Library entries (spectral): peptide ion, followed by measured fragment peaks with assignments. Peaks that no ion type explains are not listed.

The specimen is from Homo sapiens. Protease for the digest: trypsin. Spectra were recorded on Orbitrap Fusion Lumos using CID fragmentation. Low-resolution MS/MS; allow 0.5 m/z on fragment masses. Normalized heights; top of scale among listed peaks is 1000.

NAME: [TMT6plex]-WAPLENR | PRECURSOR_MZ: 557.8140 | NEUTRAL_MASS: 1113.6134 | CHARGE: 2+
> 175.12[47] = y1
> 272.08[182] = y2-NH3
> 289.14[539] = y2
> 388.17[56] = a1
> 416.21[319] = b1
> 459.25[32] = a2
> 487.27[416] = b2
> 531.41[70] = y4
> 549.07[366] = precursor-H2O 2+
> 584.40[28] = b3
> 611.23[27] = y5-NH3
> 628.32[252] = y5
> 629.27[16] = y5 isotope
> 669.42[23] = a4
> 697.41[207] = b4
> 699.37[397] = y6
> 700.40[14] = y6 isotope
> 798.46[77] = a5
> 826.47[1000] = b5
> 827.51[43] = b5 isotope
> 940.47[135] = b6
> 941.34[18] = b6 isotope
Confidence in the match: high

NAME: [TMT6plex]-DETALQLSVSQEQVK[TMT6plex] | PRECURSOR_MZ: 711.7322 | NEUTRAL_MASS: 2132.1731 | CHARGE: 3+
> 376.26[438] = y1
> 377.24[33] = y1 isotope
> 475.31[182] = y2
> 476.32[20] = y2 isotope
> 500.84[90] = b7 2+
> 535.23[163] = b8-H2O 2+
> 544.35[60] = b8 2+
> 584.94[340] = b9-H2O 2+
> 593.95[33] = b9 2+
> 603.40[205] = y3
> 604.37[28] = y3 isotope
> 637.54[105] = b10 2+
> 646.37[50] = b4
> 647.42[16] = b4 isotope
> 732.42[128] = y4
> 733.47[29] = y4 isotope
> 759.43[62] = b5
> 760.36[16] = b5 isotope
> 766.01[323] = b12 2+
> 830.08[43] = b13 2+
> 860.47[58] = y5
> 861.35[13] = y5 isotope
> 879.64[1000] = b14 2+
> 887.48[80] = b6
> 888.45[20] = b6 isotope
> 929.58[24] = y6-H2O
> 947.53[151] = y6
> 948.55[36] = y6 isotope
> 1000.56[81] = b7
> 1001.48[19] = b7 isotope
> 1087.56[31] = b8
> 1186.63[120] = b9
> 1187.62[45] = b9 isotope
> 1273.66[32] = b10
Confidence in the match: high

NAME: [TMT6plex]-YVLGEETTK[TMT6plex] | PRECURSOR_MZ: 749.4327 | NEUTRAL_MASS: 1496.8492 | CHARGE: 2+
> 365.20[168] = a1
> 376.32[189] = y1
> 393.24[583] = b1
> 394.12[19] = b1 isotope
> 464.31[164] = a2
> 477.32[172] = y2
> 492.33[761] = b2
> 493.34[28] = b2 isotope
> 560.36[20] = y3-H2O
> 577.42[84] = a3
> 578.39[406] = y3
> 579.41[17] = y3 isotope
> 605.44[621] = b3
> 606.41[16] = b3 isotope
> 662.46[190] = b4
> 663.32[19] = b4 isotope
> 689.39[51] = y4-H2O
> 707.51[421] = y4
> 740.46[270] = precursor-H2O 2+
> 763.48[54] = a5
> 791.47[336] = b5
> 792.38[23] = b5 isotope
> 818.44[34] = y5-H2O
> 836.48[179] = y5
> 875.43[55] = y6-H2O
> 893.51[1000] = y6
> 894.50[46] = y6 isotope
> 920.50[365] = b6
> 921.41[23] = b6 isotope
> 988.59[29] = y7-H2O
> 1006.57[933] = y7
> 1007.47[46] = y7 isotope
> 1021.53[133] = b7
> 1022.35[17] = b7 isotope
> 1104.60[67] = b8-H2O
> 1105.62[622] = y8
> 1106.55[41] = y8 isotope
> 1122.56[109] = b8
Confidence in the match: high

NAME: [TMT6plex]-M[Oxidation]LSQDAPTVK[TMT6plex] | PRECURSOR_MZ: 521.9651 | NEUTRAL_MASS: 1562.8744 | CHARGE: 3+
> 337.28[1000] = y4 2+
> 363.78[124] = y5-H2O 2+
> 372.78[41] = y5 2+
> 376.24[389] = y1
> 410.68[344] = b5 2+
> 446.27[624] = b6 2+
> 475.36[146] = y2
> 476.33[16] = y2 isotope
> 490.13[96] = b2
> 491.14[14] = b2 isotope
> 494.71[119] = b7 2+ or y7 2+
> 515.96[674] = precursor-H2O 3+
> 545.29[87] = b8 2+
> 576.42[103] = y3
> 655.40[200] = y4-H2O
> 673.42[399] = y4
> 674.41[47] = y4 isotope
> 705.38[24] = b4
> 820.38[180] = b5
> 821.48[20] = b5 isotope
> 891.41[632] = b6
> 892.41[118] = b6 isotope
Confidence in the match: high